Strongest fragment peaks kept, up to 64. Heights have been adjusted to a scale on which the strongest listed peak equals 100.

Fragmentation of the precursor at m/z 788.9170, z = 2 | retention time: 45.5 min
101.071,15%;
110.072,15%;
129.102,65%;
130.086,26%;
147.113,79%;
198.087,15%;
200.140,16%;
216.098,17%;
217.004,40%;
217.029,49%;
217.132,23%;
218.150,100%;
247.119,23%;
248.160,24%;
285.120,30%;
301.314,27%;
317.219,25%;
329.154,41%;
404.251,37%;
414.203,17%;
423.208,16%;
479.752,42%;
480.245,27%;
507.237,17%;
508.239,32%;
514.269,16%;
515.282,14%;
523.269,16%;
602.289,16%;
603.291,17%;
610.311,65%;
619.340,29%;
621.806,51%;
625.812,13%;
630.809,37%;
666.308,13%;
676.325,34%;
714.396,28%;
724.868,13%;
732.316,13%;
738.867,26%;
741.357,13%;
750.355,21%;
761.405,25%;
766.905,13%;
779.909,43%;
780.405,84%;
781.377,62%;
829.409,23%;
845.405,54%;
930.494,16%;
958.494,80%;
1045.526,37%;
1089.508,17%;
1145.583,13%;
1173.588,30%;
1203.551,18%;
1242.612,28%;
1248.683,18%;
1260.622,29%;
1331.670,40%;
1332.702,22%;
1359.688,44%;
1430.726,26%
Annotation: 147.113 is y1 +K, 218.150 is y2 +A, 317.219 is y3 +V, 404.251 is y4 +S, 619.340 is y6 +SQ, 1248.683 is y12, 329.154 is b3 +RGN(+0.98), 732.316 is b7, 845.405 is b8 +L, 423.208 is b8++, 958.494 is b9 +L, 479.752 is b9++, 1045.526 is b10 +S, 523.269 is b10++, 1173.588 is b11 +Q, 1260.622 is b12 +S, 630.809 is b12++, 1359.688 is b13 +V, 1430.726 is b14 +A, 129.102 is y1-H2O, 130.086 is y1-NH3, 200.140 is y2-H2O, 515.282 is y5-NH3, 414.203 is b8-H2O++, 514.269 is b10-H2O++, 1242.612 is b12-H2O, 621.806 is b12-H2O++, 930.494 is a9, 1145.583 is a11, 779.909 is p-H2O++, 780.405 is p-NH3++, 198.087 is int. NT-H2O, 216.098 is int. NT, 101.071 is imm(Q)
Suggested sequence: RGN(+0.98)NTTSLLSQSVAK (prob. 95%)
Modifications: deamidation on N3
Elemental formula: C64H113N21O25
Monoisotopic mass: 1575.8216 Da
Precursor error: -1.4 ppm
Share of listed intensity explained: 60%
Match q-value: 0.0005
Source protein: Cytochrome b-c1 complex subunit 2, mitochondrial (Uqcrc2, Q9DB77)
Neutral mass: 1575.819 Da

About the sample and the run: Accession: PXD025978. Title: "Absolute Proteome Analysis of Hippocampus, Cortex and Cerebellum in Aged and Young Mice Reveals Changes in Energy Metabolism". Species: Mus musculus. Proteolysis was carried out with trypsin. MS2 spectra: HCD, acquired on Q Exactive HF.